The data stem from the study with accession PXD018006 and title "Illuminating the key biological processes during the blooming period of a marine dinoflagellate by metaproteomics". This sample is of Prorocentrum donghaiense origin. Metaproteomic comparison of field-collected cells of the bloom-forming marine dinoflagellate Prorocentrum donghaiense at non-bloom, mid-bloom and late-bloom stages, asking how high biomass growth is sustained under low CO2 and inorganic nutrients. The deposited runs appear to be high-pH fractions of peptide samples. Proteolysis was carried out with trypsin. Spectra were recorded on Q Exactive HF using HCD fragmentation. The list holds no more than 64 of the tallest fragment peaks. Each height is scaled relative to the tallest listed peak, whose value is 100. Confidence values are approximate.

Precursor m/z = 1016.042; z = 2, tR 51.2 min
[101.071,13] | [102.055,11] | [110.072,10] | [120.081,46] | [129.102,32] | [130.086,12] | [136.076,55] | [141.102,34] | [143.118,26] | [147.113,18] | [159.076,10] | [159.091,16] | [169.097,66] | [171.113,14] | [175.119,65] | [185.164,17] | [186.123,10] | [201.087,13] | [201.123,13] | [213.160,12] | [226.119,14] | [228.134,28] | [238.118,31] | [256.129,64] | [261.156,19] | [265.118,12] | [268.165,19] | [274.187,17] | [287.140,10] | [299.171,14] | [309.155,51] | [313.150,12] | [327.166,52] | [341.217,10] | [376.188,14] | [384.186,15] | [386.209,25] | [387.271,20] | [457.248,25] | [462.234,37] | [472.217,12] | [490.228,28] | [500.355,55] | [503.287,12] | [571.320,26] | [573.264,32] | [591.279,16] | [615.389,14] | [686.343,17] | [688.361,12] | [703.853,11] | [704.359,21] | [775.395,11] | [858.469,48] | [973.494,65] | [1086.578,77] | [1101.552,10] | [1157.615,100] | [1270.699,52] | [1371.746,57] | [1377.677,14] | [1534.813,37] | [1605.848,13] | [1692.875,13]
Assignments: 175.119 = y1 +R, 274.187 = y2 +V, 387.271 = y3 +L, 500.355 = y4 +L, 858.469 = y7 +NED, 973.494 = y8 +D, 1086.578 = y9 +L, 1157.615 = y10 +A, 1270.699 = y11 +I, 1371.746 = y12 +T, 1534.813 = y13 +Y, 1605.848 = y14 +A, 1692.875 = y15 +S, 171.113 = b2 +GI, 268.165 = b3 +P, 143.118 = a2, 141.102 = internal PA-CO, 159.076 = internal AS, 169.097 = internal PA, 185.164 = internal LV-CO, 213.160 = internal LV, 238.118 = internal PAS-H2O, 256.129 = internal PAS, 265.118 = internal YT, 327.166 = internal PASA, 490.228 = internal PASAY, 591.279 = internal PASAYT, 102.055 = immonium E, 136.076 = immonium Y
Potential peptides:
* GIPASAYTIALDNEDLLVR | near certain, 99%
PTMs: none; Elemental formula: C90H147N23O30; Monoisotopic mass: 2030.0684 Da; Matched intensity: 63%; Backbone bonds with an ion: 15 of 18; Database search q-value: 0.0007; Order not fixed by the main ion series: G1-I2, N13-D15